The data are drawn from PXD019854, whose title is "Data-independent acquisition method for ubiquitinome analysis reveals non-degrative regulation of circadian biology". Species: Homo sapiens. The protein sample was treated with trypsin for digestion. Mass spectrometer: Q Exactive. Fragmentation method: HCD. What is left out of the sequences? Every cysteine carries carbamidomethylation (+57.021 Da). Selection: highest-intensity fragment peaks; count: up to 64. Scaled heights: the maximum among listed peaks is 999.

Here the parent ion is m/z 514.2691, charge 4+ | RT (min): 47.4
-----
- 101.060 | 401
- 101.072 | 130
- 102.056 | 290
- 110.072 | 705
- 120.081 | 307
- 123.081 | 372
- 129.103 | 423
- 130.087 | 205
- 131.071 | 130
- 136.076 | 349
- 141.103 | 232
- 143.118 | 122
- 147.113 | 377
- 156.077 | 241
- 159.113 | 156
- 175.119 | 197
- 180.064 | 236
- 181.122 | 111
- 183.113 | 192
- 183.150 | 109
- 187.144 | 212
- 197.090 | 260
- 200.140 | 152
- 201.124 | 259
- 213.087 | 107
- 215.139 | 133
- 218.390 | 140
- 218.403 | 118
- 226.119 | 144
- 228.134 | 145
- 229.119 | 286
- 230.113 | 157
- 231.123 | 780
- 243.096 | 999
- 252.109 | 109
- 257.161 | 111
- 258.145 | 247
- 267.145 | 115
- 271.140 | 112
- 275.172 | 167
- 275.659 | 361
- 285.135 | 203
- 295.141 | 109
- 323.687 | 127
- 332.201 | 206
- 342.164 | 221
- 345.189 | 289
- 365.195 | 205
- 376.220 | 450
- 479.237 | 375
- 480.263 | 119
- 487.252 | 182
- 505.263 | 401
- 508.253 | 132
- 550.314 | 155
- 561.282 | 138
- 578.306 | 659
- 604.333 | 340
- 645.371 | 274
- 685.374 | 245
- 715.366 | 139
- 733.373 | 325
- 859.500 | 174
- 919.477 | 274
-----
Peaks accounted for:
y1 +K 147.113
y2 +Q 275.172
y3 +T 376.220
y4 +E 505.263
y5 +V 604.333
y6 +E 733.373
y8 +SV 919.477
b2 +NL 228.134
b3 +H 365.195
b4 +N 479.237
b5 +V 578.306
y1-H2O 129.103
y1-NH3 130.087
y2-H2O 257.161
y2-NH3 258.145
y4-H2O 487.252
y6-H2O 715.366
b5-NH3 561.282
a2 200.140
a5 550.314
Imm-Q 101.072
Imm-E 102.056
Imm-H 110.072
Candidate peptides:
* NLHNVLDSK(gg)SVEVETQK | 99%
Modifications: a diglycine remnant of ubiquitin on K9; Theoretical neutral mass: 2053.0440 Da; Explained intensity: 41%; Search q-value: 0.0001; Protein: Centromere protein F (CENPF, P49454); Protein positions: 681-697; Protein's organism: Homo sapiens; Neutral mass: 2053.047 Da